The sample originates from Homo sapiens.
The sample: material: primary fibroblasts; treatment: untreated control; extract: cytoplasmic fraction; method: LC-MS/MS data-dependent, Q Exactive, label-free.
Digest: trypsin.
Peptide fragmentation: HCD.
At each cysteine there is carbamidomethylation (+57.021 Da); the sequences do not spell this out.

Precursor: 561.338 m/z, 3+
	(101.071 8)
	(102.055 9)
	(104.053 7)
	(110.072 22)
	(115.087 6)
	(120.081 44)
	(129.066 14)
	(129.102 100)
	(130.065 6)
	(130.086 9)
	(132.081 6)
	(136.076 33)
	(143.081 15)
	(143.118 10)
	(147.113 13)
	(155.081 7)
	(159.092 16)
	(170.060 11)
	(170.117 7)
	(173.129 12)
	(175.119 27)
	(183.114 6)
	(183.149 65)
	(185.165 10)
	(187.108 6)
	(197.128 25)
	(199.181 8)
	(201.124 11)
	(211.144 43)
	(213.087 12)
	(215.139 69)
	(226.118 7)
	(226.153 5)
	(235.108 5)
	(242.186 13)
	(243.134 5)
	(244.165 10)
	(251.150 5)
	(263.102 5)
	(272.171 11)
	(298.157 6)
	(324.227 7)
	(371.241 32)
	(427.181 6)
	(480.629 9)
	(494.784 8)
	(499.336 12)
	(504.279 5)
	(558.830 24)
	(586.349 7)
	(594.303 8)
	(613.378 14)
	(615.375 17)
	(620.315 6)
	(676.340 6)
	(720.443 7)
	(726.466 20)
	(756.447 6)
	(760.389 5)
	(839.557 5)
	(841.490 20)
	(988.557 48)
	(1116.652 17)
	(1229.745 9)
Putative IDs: {"EIPIIKFDLNKPVR": "99%"}
Chemical formula: C79H132N20O20
Calculated mass: 1680.9927 Da
Backbone bonds with an ion: 10 of 13
Protein match: Rabankyrin-5 (ANKFY1, Q9P2R3)
Location: 1141-1154
Measured neutral mass: 1680.992 Da
Residues the ladder does not order: E1-I2, P3-I4, P12-V13
Annotated peaks: a1 (102.055), F immonium (120.081), y1 (175.119), a2 (215.139), b2 (243.134), IPI internal (324.227), y3 (371.241), y12+++ (480.629), y8++ (494.784), y4 (499.336), IKFD internal (504.279), y9++ (558.830), y5 (613.378), y10++ (615.375), y12++ (720.443), y6 (726.466), y7 (841.490), y8 (988.557), y9 (1116.652), y10 (1229.745)